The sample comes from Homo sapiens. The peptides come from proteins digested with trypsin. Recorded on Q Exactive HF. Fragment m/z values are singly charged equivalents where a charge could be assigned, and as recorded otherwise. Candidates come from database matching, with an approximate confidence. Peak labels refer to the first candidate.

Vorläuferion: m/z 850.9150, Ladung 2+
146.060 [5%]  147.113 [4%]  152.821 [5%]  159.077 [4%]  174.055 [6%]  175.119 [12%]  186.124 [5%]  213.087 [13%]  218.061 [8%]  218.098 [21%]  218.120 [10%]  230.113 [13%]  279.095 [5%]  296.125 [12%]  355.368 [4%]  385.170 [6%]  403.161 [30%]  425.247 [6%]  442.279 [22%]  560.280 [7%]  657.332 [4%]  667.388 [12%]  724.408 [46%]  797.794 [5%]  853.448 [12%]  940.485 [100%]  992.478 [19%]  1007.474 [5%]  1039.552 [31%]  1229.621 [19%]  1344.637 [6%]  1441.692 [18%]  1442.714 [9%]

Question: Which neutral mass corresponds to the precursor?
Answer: First m/z − 1.00728, then × 2: 1699.815 Da.

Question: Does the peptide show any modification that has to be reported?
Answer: Yes. To be listed: oxidation to kynurenine on W6.

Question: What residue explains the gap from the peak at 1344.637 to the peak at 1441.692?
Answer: Subtraction gives 97.055, which matches the residue mass of proline (P) (97.053).

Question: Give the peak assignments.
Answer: 159.077 [b2]; 175.119 [y1]; 213.087 [internal PD]; 403.161 [internal PDW(+3.99)]; 425.247 [y4-NH3]; 442.279 [y4]; 667.388 [y6]; 724.408 [y7]; 853.448 [y8]; 940.485 [y9]; 1039.552 [y10]; 1229.621 [y11]; 1344.637 [y12]; 1441.692 [y13]

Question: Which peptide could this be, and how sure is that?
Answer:
1) ASTPDW(+3.99)VSEGPQPGLR	90%

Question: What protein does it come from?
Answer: Mitotic interactor and substrate of PLK1 (MISP, Q8IVT2), residues 375 to 390.

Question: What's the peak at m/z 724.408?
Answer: m/z 724.408 is due to y7, that is, the last 7 residues (GPQPGLR), charge 1+.

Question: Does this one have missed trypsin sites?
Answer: No site was missed.

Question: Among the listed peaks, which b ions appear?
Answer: b2.